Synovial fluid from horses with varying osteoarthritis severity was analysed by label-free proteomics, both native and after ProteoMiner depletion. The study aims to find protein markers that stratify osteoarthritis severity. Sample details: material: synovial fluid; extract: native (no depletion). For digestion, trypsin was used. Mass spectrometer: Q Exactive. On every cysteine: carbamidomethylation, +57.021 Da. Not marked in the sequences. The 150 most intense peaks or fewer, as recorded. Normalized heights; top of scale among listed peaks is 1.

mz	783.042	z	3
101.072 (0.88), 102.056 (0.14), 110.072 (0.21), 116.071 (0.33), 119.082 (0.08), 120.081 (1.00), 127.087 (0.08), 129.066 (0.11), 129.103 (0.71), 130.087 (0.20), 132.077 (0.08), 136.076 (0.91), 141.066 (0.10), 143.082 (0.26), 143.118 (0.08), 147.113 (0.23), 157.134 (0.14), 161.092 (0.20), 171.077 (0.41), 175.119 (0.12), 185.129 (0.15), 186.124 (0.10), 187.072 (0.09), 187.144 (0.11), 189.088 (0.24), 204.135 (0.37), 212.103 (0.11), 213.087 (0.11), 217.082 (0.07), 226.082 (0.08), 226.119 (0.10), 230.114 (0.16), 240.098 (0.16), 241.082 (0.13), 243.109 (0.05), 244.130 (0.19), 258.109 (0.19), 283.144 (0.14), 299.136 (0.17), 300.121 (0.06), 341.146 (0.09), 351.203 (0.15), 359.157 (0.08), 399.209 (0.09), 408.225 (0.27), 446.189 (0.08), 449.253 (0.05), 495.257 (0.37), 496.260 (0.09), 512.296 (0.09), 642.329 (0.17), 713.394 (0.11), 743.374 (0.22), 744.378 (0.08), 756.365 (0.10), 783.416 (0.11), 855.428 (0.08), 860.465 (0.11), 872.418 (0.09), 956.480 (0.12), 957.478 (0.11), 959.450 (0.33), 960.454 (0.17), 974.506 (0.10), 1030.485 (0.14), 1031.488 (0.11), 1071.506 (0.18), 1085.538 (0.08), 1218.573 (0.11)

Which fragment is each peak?
mz,ion
147.113,y1
204.135,y2
351.203,y3
408.225,y4
495.257,y5
642.329,y6
743.374,y7
872.418,y8
959.450,y9
1030.485,y10
189.088,b2
446.189,b4
129.103,y1-H2O
130.087,y1-NH3
186.124,y2-H2O
1071.506,y20-NH3++
171.077,b2-H2O
299.136,b3-H2O
300.121,b3-NH3
161.092,a2
341.146,internal-TQE-H2O
359.157,internal-TQE
101.072,immonium Q
102.056,immonium E
120.081,immonium F
496.260,y5 isotope
744.378,y7 isotope
960.454,y9 isotope
1031.488,y10 isotope

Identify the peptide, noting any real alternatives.
STQETIDKTANQASETFSGFGK
Chance of being right: 99%
Other contenders: -

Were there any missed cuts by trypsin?
1 missed, following K8.

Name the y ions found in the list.
y1, y2, y3, y4, y5, y6, y7, y8, y9 and y10.

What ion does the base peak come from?
m/z 120.081 is immonium F: the immonium ion of phenylalanine.